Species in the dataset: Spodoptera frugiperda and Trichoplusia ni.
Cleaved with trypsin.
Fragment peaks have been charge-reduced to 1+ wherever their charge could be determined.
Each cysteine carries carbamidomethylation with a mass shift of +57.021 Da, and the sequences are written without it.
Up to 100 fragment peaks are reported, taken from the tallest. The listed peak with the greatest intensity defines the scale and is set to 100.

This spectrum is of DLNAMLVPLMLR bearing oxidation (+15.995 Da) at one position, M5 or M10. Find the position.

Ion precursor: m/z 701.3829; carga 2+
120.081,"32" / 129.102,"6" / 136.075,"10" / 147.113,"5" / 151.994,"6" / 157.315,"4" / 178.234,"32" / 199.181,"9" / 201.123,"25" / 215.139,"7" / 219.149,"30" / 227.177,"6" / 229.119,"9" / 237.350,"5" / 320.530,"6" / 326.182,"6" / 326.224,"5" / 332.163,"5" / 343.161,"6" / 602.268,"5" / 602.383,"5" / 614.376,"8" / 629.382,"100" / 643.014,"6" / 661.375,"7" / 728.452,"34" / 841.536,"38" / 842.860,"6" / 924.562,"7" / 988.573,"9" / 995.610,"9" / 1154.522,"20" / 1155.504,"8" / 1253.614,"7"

What is seen for y5+ at 629.382, y6+ at 728.452 and y7+ at 841.536 fits M5 and does not fit M10. The modification is placed on M5, which gives DLNAM[+15.9949]LVPLMLR.

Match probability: 99%
Identified fragments: 201.123 a2+, 229.119 b2+, 332.163 AM[+15.9949]L internal, 343.161 b3+, 629.382 y5+, 728.452 y6+, 841.536 y7+, 988.573 y8+, 995.610 y9-CH4SO+